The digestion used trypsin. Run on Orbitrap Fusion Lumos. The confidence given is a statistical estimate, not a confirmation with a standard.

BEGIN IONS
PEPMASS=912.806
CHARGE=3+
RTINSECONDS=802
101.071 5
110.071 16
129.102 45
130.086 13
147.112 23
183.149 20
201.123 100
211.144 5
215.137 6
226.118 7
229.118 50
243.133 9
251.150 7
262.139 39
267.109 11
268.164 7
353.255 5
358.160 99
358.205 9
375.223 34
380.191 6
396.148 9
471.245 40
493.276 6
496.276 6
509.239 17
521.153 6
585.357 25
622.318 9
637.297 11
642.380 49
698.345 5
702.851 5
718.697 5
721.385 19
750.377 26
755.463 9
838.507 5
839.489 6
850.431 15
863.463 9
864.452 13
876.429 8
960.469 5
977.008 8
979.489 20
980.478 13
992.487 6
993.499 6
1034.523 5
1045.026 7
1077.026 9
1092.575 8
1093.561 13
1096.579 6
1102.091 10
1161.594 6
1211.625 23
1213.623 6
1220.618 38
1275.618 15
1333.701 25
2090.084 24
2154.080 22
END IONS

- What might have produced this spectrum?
  DIEIIHEELQLKDEEM[+15.9949]IGPIIDK
How sure: 99%

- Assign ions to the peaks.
  147.112 (y1 +K), 262.139 (y2 +D), 375.223 (y3 +I), 585.357 (y5 +PI), 642.380 (y6 +G), 755.463 (y7 +I), 1275.618 (y11), 1077.026 (y18++), 229.118 (b2 +DI), 358.160 (b3 +E), 471.245 (b4 +I), 721.385 (b6 +IH), 850.431 (b7 +E), 1220.618 (b10 +ELQ), 1333.701 (b11 +L), 129.102 (y1-H2O), 130.086 (y1-NH3), 838.507 (y8-CH4SO), 1096.579 (y10-CH4SO), 750.377 (y13-NH3++), 201.123 (a2), 183.149 (internal PI-CO), 211.144 (internal PI), 215.137 (internal IE-CO), 243.133 (internal IE), 251.150 (internal IH), 267.109 (internal HE), 268.164 (internal IGP), 380.191 (internal IHE), 396.148 (internal HEE), 493.276 (internal EIIH), 521.153 (internal DEEM[+15.9949]), 101.071 (Imm-Q), 110.071 (Imm-H)

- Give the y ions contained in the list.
  y1, y2, y3, y5, y6, y7, y11 and y18.

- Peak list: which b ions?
  b2, b3, b4, b6, b7, b10 and b11.

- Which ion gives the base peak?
  At m/z 201.123: a2, corresponding to the first 2 residues (DI), charge 1+, minus CO.

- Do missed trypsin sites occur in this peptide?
  Yes: after K12 (1 in all).